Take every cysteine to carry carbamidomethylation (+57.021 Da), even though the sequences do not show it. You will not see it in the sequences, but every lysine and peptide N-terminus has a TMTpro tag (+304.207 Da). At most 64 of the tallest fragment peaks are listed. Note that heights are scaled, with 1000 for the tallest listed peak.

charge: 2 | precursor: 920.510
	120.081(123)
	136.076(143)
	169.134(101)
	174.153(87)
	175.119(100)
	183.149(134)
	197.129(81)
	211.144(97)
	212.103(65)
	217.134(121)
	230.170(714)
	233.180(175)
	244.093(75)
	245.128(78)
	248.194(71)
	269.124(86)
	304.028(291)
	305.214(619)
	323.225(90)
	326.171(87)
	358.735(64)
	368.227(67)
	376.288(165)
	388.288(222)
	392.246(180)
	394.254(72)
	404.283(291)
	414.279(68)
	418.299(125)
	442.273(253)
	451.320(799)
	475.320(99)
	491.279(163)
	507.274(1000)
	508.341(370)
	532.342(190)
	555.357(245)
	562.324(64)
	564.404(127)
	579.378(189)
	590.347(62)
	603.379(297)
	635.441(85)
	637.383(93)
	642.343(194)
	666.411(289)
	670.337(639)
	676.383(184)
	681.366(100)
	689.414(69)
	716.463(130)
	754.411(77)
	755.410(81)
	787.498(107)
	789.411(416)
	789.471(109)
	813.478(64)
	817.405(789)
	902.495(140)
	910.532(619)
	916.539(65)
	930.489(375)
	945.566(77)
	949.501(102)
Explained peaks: y1 +K (451.320) | y2 +G (508.341) | y3 +A (579.378) | y4 +S (666.411) | y5 +F (813.478) | y6 +P (910.532) | b1 +S (392.246) | b2 +D (507.274) | b3 +Y (670.337) | b4 +F (817.405) | b5 +L (930.489) | a3 (642.343) | a4 (789.411) | a5 (902.495) | internal LP-CO (183.149) | internal LP (211.144) | internal PF-CO (217.134) | internal PF (245.128) | imm F (120.081) | imm Y (136.076) | whole tag (305.214)
Sequence: SDYFLPFSAGK - 0.50; or SDYFIPFSAGK - 0.50
Mass alone cannot separate the I and L versions.
Probably co-isolated: VAGALAEEGMGLEEITKK/3 at m/z 920.20, with b2 (475.320) | b3 (532.342) | b4 (603.379) | b5 (716.463) | b6 (787.498) | b7 (916.539)

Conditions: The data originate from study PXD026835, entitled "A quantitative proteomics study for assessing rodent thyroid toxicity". Sample: Rattus norvegicus. The sample: strain: Wistar (RjHan:WI), male; material: liver; fraction: 1. The proteins were cleaved with trypsin. Data were collected with HCD fragmentation on Q Exactive HF.